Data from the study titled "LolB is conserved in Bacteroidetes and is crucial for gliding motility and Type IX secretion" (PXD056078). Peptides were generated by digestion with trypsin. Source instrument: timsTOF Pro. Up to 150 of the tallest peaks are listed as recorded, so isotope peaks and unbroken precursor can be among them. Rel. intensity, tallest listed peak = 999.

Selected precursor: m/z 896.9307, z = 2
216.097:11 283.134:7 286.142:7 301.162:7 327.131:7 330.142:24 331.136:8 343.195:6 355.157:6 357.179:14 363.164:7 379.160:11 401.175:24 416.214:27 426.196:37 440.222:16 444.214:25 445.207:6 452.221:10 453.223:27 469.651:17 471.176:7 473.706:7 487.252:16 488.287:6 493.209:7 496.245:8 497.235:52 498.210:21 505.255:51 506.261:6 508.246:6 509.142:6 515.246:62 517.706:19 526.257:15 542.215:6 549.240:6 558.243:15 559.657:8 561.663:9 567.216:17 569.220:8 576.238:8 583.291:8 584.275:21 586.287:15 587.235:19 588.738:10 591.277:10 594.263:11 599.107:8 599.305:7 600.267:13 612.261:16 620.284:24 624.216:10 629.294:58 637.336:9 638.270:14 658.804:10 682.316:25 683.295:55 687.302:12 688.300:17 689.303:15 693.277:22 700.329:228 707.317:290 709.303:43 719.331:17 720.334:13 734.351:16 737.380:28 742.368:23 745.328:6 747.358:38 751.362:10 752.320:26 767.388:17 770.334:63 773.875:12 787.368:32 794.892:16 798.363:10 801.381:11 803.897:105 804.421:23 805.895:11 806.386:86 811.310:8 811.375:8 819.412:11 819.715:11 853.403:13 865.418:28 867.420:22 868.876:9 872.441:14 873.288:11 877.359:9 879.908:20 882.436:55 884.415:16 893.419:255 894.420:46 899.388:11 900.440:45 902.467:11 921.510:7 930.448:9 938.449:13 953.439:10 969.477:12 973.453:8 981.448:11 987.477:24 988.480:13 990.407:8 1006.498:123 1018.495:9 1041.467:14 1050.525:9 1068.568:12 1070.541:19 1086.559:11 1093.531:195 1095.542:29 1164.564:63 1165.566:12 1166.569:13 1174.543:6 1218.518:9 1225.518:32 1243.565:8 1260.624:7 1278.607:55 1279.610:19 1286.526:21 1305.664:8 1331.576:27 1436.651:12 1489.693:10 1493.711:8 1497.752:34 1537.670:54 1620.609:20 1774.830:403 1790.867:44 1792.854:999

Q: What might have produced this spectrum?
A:
* ADIGSANASISVSDAQMR | 99%

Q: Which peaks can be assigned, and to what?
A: [(216.097, "int(GSA)"), (286.142, "int(DIG)"), (330.142, "int(GSAN)"), (357.179, "b4"), (416.214, "a5"), (426.196, "b5-H2O"), (444.214, "b5"), (487.252, "a6"), (497.235, "b6-H2O"), (505.255, "y4"), (506.261, "y4 iso1"), (515.246, "b6"), (612.261, "b7-NH3"), (620.284, "y5"), (629.294, "b7"), (682.316, "b8-H2O"), (683.295, "b8-NH3"), (700.329, "b8"), (707.317, "y6"), (747.358, "y15 2+"), (770.334, "b9-NH3"), (787.368, "b9"), (794.892, "y16-H2O 2+"), (803.897, "y16 2+"), (806.386, "y7"), (882.436, "b10-H2O"), (893.419, "y8"), (894.420, "y8 iso1"), (900.440, "b10"), (969.477, "b11-H2O"), (987.477, "b11"), (988.480, "b11 iso1"), (1006.498, "y9"), (1086.559, "b12"), (1093.531, "y10"), (1164.564, "y11"), (1165.566, "y11 iso1"), (1166.569, "y11 iso2"), (1260.624, "y12-H2O"), (1278.607, "y12"), (1279.610, "y12 iso1"), (1493.711, "y15"), (1792.854, "precursor")]

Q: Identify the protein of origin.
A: Membrane fusion protein, multidrug efflux system (SAMN05444388_102477, A0A1M5JDU9), residues 106 to 123.

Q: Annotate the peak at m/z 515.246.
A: Ion b6 is the peak at m/z 515.246: the first 6 residues (ADIGSA), charge 1+.

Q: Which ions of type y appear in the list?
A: y4, y5, y6, y7, y8, y9, y10, y11, y12, y15 and y16.

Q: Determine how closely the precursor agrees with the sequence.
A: A theoretical m/z of 896.9283 puts the error at +2.6 ppm.